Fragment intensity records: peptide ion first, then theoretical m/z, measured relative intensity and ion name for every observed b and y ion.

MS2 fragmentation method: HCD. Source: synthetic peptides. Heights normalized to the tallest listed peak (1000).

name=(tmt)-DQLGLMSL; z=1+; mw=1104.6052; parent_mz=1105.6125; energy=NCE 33
mass/charge,height,assignment
974.52,270,b7
887.49,590,b6
756.45,1000,b5
643.36,870,b4
586.34,560,b3
473.26,760,b2
345.20,490,b1
219.13,20,y2

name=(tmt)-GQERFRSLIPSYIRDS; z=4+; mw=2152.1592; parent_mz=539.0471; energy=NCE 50
mass/charge,height,assignment
847.46,70,b5
837.41,649,y7
750.93,53,b11++
740.36,719,y6
700.39,35,b4
683.38,193,b15+++
658.89,88,b9++
653.33,579,y5
602.34,175,b8++
545.80,105,b7++
544.29,333,b3
537.30,825,y13+++
502.29,228,b6++
500.95,70,b11+++
490.26,246,y4
485.26,70,y12+++
471.94,53,b10+++
439.59,88,b9+++
424.23,123,b5++
415.25,404,b2
401.90,193,b8+++
377.18,263,y3
364.20,368,b7+++
350.70,298,b4++
335.19,1000,b6+++
287.19,298,b1
221.08,53,y2
106.05,105,y1

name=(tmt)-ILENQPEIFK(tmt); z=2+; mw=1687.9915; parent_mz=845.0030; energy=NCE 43
mass/charge,height,assignment
1346.75,20,y9
1233.67,30,y8
1166.66,30,b8
1104.63,40,y7
1053.58,100,b7
990.58,30,y6
924.54,10,b6
862.52,470,y5
827.48,280,b5
765.47,60,y4
699.42,360,b4
636.43,220,y3
585.38,460,b3
523.34,500,y2
456.34,490,b2
376.28,510,y1
343.25,1000,b1

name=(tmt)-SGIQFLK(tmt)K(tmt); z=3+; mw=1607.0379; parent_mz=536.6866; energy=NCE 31
mass/charge,height,assignment
993.69,110,y4
875.52,160,b6
846.62,130,y3
762.43,340,b5
733.53,330,y2
646.43,1000,y7++
617.92,320,y6++
616.89,890,b7++
615.37,520,b4
561.38,730,y5++
497.35,430,y4++
487.31,370,b3
423.81,230,y3++
376.28,600,y1
374.22,230,b2
367.27,230,y2++
317.20,370,b1

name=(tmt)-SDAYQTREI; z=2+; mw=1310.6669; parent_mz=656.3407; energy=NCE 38
mass/charge,height,assignment
995.48,169,y8
895.44,153,b6
880.45,763,y7
809.42,119,y6
794.39,525,b5
666.33,661,b4
646.35,85,y5
590.79,203,b8++
526.27,475,b7++
518.29,85,y4
503.27,491,b3
432.23,1000,b2
417.25,51,y3
317.20,136,b1
261.14,34,y2
132.10,51,y1

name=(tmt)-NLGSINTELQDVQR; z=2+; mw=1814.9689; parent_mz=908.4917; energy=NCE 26
mass/charge,height,assignment
1641.86,100,b13
1513.81,100,b12
1472.77,171,y13
1414.74,443,b11
1359.69,357,y12
1302.66,100,y11
1299.71,100,b10
1215.63,100,y10
1171.65,129,b9
1102.55,214,y9
1058.57,314,b8
988.51,129,y8
929.53,100,b7
887.46,243,y7
828.48,157,b6
758.42,300,y6
736.89,29,y13++
714.43,257,b5
645.33,86,y5
601.35,243,b4
517.27,114,y4
514.32,200,b3
457.30,500,b2
402.25,1000,y3
344.21,514,b1
303.18,71,y2
175.12,357,y1

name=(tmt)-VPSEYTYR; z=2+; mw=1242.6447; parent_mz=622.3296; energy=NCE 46
mass/charge,height,assignment
915.42,470,y7
818.37,110,y6
805.43,120,b5
731.34,50,y5
642.37,520,b4
602.29,320,y4
513.32,150,b3
439.23,100,y3
426.29,30,b2
338.18,190,y2
329.24,1000,b1
175.12,920,y1

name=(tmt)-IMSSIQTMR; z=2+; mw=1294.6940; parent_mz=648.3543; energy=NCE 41
mass/charge,height,assignment
990.55,26,b7
953.45,238,y8
889.50,139,b6
822.41,93,y7
761.44,219,b5
735.38,60,y6
648.35,1000,y5
561.33,258,b3
535.27,46,y4
474.29,179,b2
407.21,60,y3
343.25,331,b1
306.16,106,y2
175.12,662,y1

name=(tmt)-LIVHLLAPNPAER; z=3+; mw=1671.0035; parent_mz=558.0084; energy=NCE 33
mass/charge,height,assignment
980.55,20,y9
867.47,100,y8
754.38,110,y7
692.47,70,b4
683.35,210,y6
586.29,10,y5
555.41,200,b3
495.34,90,b7++
472.25,50,y4
459.82,130,b6++
456.34,40,b2
403.28,460,b5++
377.70,20,y7++
346.74,1000,b4++
343.25,10,b1
342.18,90,y6++
175.12,40,y1

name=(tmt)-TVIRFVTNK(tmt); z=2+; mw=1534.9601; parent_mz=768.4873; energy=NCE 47
mass/charge,height,assignment
1160.70,70,b8
837.50,80,y5
699.47,90,b4
690.43,100,y4
591.37,190,y3
543.37,460,b3
490.32,110,y2
430.29,970,b2
376.28,290,y1
331.22,1000,b1

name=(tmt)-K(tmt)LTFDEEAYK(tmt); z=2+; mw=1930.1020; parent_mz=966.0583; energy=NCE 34
mass/charge,height,assignment
1392.78,340,b8
1344.69,530,y9
1321.74,380,b7
1231.60,350,y8
1192.70,150,b6
1130.56,180,y7
1063.66,1000,b5
983.49,160,y6
868.46,760,y5
739.42,160,y4
700.51,340,b2
696.89,160,b8++
610.38,200,y3
587.43,700,b1
539.34,170,y2
376.28,680,y1

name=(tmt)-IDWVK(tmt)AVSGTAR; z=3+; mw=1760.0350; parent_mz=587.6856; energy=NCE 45
mass/charge,height,assignment
1018.62,90,y8
758.45,70,b10++
743.43,200,b4
709.90,120,y11++
707.93,90,b9++
679.42,90,b8++
661.36,190,y7
652.39,280,y10++
644.36,370,b3
635.90,80,b7++
590.33,120,y6
586.37,240,b6++
559.35,90,y9++
550.85,340,b5++
509.81,70,y8++
491.26,190,y5
458.28,1000,b2
404.23,110,y4
343.25,300,b1
246.16,100,y2
175.12,650,y1

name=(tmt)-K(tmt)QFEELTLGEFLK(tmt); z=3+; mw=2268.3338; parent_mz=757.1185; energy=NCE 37
mass/charge,height,assignment
1633.92,24,b10
1554.86,12,y11
1504.88,12,b9
1407.79,12,y10
1334.77,35,b7
1278.75,35,y9
1233.72,59,b6
1149.71,59,y8
1120.64,106,b5
1036.62,188,y7
991.60,59,b4
947.54,24,b12++
935.58,247,y6
891.00,82,b11++
862.56,24,b3
822.49,670,y5
817.46,247,b10++
765.47,153,y4
752.94,212,b9++
724.43,153,b8++
667.89,682,b7++
636.43,306,y3
617.37,612,b6++
587.43,59,b1
560.82,1000,b5++
496.30,318,b4++
489.36,294,y2
431.78,71,b3++
376.28,412,y1
358.25,71,b2++
294.22,35,b1++

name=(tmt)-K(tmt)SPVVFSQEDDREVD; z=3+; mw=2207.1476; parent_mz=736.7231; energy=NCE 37
mass/charge,height,assignment
1534.70,40,y13
1437.65,20,y12
1338.58,100,y11
1239.51,220,y10
1116.72,30,b6
1092.44,220,y9
1005.41,60,y8
969.65,80,b5
877.35,80,y7
870.58,120,b4
845.96,80,b11++
788.44,140,b10++
748.31,110,y6
730.93,70,b9++
674.46,100,b2
666.41,90,b8++
633.28,430,y5
602.38,170,b7++
587.43,130,b1
558.86,280,b6++
518.26,360,y4
485.33,660,b5++
435.79,1000,b4++
386.26,100,b3++
337.73,290,b2++
294.22,110,b1++
233.11,30,y2
134.04,20,y1